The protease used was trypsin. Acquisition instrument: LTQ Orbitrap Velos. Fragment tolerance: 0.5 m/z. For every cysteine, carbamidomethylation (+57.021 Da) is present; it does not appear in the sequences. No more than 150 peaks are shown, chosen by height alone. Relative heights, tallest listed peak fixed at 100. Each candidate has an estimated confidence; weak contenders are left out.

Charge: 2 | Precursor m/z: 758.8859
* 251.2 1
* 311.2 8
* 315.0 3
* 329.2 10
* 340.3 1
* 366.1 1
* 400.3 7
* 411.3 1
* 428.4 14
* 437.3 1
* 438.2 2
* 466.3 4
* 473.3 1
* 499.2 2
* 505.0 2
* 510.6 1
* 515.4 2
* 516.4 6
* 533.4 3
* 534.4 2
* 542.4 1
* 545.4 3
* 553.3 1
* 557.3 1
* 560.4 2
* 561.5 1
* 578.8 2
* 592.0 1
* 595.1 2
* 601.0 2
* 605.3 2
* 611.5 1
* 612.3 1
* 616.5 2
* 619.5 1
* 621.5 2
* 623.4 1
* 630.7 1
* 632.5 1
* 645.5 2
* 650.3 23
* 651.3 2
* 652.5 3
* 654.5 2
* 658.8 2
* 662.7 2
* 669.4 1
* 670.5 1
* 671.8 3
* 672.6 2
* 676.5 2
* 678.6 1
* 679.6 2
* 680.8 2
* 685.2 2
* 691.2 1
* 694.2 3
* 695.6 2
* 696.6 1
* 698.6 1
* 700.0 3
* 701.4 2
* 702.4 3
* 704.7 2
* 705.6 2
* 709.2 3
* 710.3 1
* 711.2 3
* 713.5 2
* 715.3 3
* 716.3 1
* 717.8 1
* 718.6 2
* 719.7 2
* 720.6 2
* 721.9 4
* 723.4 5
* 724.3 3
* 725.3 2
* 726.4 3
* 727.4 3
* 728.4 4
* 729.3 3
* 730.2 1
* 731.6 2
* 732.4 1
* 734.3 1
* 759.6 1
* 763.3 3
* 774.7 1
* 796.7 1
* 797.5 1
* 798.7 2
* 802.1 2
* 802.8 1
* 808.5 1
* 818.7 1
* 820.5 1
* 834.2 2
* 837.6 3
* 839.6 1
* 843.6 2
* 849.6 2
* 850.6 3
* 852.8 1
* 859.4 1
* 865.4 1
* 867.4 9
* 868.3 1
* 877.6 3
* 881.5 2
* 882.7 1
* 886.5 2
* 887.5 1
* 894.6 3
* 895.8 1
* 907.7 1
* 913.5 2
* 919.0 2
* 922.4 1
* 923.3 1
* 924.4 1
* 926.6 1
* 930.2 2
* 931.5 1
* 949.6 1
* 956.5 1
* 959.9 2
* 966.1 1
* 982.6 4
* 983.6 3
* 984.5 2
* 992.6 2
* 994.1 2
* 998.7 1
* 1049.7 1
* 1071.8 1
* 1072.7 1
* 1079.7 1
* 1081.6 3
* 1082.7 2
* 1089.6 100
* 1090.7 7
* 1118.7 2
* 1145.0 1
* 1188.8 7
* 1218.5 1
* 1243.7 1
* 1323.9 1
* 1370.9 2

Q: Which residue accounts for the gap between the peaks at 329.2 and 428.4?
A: Gap: 99.2 | Match: valine (V) | Residue mass: 99.1

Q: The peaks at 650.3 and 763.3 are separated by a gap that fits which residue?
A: The gap equals 113.0 and corresponds to leucine or isoleucine (L/I), which has a residue mass of 113.1.

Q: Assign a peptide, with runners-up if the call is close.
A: ISQVPDNLPDYQK
Conf.: secure, 99%

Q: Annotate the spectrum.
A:
b(3)-H2O 311.2
b(3) 329.2
a(4) 400.3
b(4) 428.4
y(3) 438.2
y(9)(2+) 545.4
y(5) 650.3
y(5) isotope 651.3
y(12)(2+) 702.4
a(7) 726.4
y(6) 763.3
b(8) 867.4
b(8) isotope 868.3
y(8) 992.6
y(9) 1089.6
y(9) isotope 1090.7

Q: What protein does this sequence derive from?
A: Lanosterol synthase (LSS, A0AC11DNU7), residues 421 to 433; the same sequence is also encoded elsewhere (other genes: 1).

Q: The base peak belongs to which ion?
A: Ion y(9) is the peak at m/z 1089.6: the last 9 residues (PDNLPDYQK), charge 1+.

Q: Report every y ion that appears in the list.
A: y3, y5, y6, y8, y9 and y12.

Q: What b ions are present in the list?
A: b3, b4 and b8.